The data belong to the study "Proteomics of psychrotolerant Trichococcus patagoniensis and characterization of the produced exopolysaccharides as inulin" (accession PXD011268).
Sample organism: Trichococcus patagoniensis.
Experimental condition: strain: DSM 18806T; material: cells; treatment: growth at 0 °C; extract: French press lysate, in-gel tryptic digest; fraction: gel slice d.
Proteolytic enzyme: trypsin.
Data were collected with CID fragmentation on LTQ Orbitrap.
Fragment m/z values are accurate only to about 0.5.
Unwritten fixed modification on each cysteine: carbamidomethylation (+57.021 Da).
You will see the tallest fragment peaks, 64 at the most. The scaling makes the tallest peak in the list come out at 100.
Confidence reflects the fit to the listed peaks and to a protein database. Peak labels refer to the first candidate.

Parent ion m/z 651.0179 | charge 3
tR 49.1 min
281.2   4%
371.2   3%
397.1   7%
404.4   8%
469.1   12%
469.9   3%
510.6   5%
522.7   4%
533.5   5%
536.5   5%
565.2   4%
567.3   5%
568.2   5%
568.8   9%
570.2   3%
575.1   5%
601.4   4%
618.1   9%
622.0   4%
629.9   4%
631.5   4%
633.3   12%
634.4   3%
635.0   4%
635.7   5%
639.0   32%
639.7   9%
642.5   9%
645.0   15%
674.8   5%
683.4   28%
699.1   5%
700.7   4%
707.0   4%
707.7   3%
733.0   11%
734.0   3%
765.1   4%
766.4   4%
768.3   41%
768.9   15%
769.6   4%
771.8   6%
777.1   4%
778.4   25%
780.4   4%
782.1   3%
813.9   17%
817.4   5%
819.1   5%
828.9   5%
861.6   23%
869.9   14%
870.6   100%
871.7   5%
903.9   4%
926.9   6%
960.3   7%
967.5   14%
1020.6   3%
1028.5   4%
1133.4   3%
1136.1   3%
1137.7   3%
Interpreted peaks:
404.4  y4
469.1  b5-H2O
567.3  y10++
618.1  y11++
683.4  y12++
733.0  y13++
768.3  y14++
861.6  y16++
1020.6  y9
1028.5  b10-H2O
Candidate sequences:
1. QTSVAVMTLDKMIESGLK [99%]
Modified residues: none | Molecular formula: C83H147N21O28S2 | Monoisotopic mass: 1950.0166 Da | Error: +7.8 ppm | Intensity explained: 24% | Bond coverage: 8 of 17 | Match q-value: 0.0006 | Organism: Trichococcus patagoniensis